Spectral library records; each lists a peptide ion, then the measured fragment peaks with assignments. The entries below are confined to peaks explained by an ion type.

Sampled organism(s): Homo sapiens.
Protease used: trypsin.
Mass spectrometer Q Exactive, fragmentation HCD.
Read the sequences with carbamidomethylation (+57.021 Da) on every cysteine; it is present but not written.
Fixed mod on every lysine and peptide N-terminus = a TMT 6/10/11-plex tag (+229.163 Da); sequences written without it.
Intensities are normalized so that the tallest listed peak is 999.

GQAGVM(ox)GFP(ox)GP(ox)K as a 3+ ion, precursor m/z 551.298
120.081 326 F immonium
230.170 999 cleaved tag
245.165 120 y2(2+)
330.200 98 y4(2+)
376.276 815 y1
415.250 75 b2
472.295 27 y2-17
486.288 95 b3
489.324 237 y2
543.309 481 b4
546.344 173 y3
614.382 212 a5
641.387 83 y4-18
642.377 493 b5
659.393 608 y4
782.436 98 b7-64
818.445 76 a7
828.431 275 b7-18
846.438 436 b7
P(correct): 90%

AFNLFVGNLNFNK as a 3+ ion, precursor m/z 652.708
120.081 696 F immonium
172.071 45 int GN
200.140 55 int NL-28
228.135 93 int NL
230.170 652 cleaved tag
234.123 44 int FN-28
262.118 38 int FN
271.140 51 int VGN
273.212 42 a1
285.156 22 int GNL
301.207 109 b1
376.276 551 y1
448.276 162 b2
473.293 66 y2-17
490.319 370 y2
534.323 65 a3
562.319 852 b3
637.387 295 y3
647.410 246 a4
675.403 999 b4
734.402 116 y4-17
751.430 284 y4
794.475 127 a5
822.471 610 b5
847.491 18 y5-17
864.511 49 y5
921.539 107 b6
978.562 87 b7
1018.550 48 y7-17
1035.582 61 y7
1092.601 83 b8
P(correct): 99%

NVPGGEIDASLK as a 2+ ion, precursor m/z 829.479
155.081 23 int PG
201.123 26 int SL
230.170 617 cleaved tag
316.218 121 a1
341.145 88 int PGGE
344.213 999 b1
376.275 368 y1
415.286 526 a2
443.281 481 b2
454.231 26 int PGGEI
489.361 143 y2
569.256 37 int PGGEID
576.392 120 y3
608.340 28 y10(2+)
647.429 312 y4
762.456 130 y5
783.420 87 b6
820.973 31 precursor-17(2+)
875.541 40 y6
1011.533 151 b8
1082.575 40 b9
1118.616 42 y9
1197.670 36 y10-18
1215.677 574 y10
P(correct): 99%

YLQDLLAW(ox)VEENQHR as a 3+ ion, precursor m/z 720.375
136.076 65 Y immonium
158.093 28 y1-17
159.092 27 W immonium
175.119 210 y1
201.124 31 int DL-28
229.119 31 int DL
230.171 166 cleaved tag
244.093 34 int QD
246.124 32 int AW(ox)-28
274.119 76 int AW(ox)
295.152 32 y2-17
312.178 51 y2
365.239 48 a1
393.234 137 b1
397.681 26 y6-18(2+)
440.239 38 y3
478.325 16 a2
506.319 165 b2
537.254 39 y4-17
548.253 19 y8-18(2+)
554.280 103 y4
634.378 93 b3
666.300 20 y5-17
683.321 133 y5
749.405 999 b4
794.354 58 y6-18
795.344 43 y6-17
812.366 321 y6
834.493 33 a5
862.489 406 b5
894.408 29 y7-17
911.434 224 y7
947.579 23 a6
975.572 204 b6
1046.611 225 b7
1096.482 26 y8-17
1113.507 118 y8
1184.546 108 y9
1297.628 30 y10
P(correct): 90%

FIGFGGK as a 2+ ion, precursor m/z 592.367
120.081 134 F immonium
230.170 999 cleaved tag
349.244 206 a1
376.276 246 y1
377.239 454 b1
433.297 199 y2
462.327 90 a2
490.323 320 b2
547.339 205 b3
583.853 21 precursor-17(2+)
637.391 132 y4
694.409 295 b4
723.440 22 a5
751.434 71 b5
807.493 141 y6
P(correct): 98%

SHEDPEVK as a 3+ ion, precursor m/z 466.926
185.092 54 int DP-28
199.108 218 int PE-28
213.087 29 int DP
227.066 20 int ED-18
227.102 233 int PE
227.634 328 b2(2+)
230.170 661 cleaved tag
245.077 19 int ED
289.207 67 a1
292.155 274 b3(2+)
317.202 299 b1
340.663 152 b4-18(2+)
342.216 20 y4-18(2+)
349.669 999 b4(2+)
351.223 93 y4(2+)
376.275 822 y1
382.136 50 int HED
398.194 32 b5(2+)
426.266 240 a2
436.251 86 b2-18
453.710 16 b6-18(2+)
454.261 599 b2
462.716 28 b6(2+)
475.344 878 y2
555.308 63 a3
583.303 189 b3
586.374 171 y3-18
604.387 400 y3
680.318 29 b4-18
698.331 487 b4
701.438 447 y4
P(correct): 99%